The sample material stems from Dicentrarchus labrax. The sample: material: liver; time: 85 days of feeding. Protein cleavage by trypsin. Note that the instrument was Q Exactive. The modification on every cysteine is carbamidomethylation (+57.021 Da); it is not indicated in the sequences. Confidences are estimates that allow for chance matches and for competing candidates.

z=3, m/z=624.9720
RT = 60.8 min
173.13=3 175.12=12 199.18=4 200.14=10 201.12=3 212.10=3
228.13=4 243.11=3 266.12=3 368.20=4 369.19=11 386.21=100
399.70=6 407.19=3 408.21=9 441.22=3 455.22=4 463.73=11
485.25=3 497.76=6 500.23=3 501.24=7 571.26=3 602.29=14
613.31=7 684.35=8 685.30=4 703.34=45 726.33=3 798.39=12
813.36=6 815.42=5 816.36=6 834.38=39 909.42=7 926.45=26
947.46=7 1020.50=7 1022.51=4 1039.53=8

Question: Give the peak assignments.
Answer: 175.12 is y1, 386.21 is y3, 501.24 is y4, 602.29 is y5, 703.34 is y6, 834.38 is y7, 947.46 is y8, 201.12 is b2, 485.25 is b4, 613.31 is b5, 684.35 is b6, 798.39 is b7, 399.70 is b7++, 926.45 is b8, 463.73 is b8++, 1039.53 is b9, 368.20 is y3-H2O, 369.19 is y3-NH3, 816.36 is y7-H2O, 909.42 is b8-NH3, 455.22 is b8-NH3++, 1022.51 is b9-NH3, 173.13 is a2, 212.10 is int. PN, 243.11 is int. NQ, 266.12 is int. HQ, 500.23 is int. SFHQ

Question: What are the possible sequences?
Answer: LSFHQANQLMTTDPNR (99%)

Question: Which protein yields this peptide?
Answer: Urocanate hydratase (A0A8C4FDF0), residues 491 to 506 (shared; other genes: 8).

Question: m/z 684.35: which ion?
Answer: m/z: 684.35 | Ion: b6 | Description: the first 6 residues (LSFHQA), charge 1+

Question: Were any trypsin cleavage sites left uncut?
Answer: It has none.

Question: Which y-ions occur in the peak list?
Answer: y1, y3, y4, y5, y6, y7 and y8.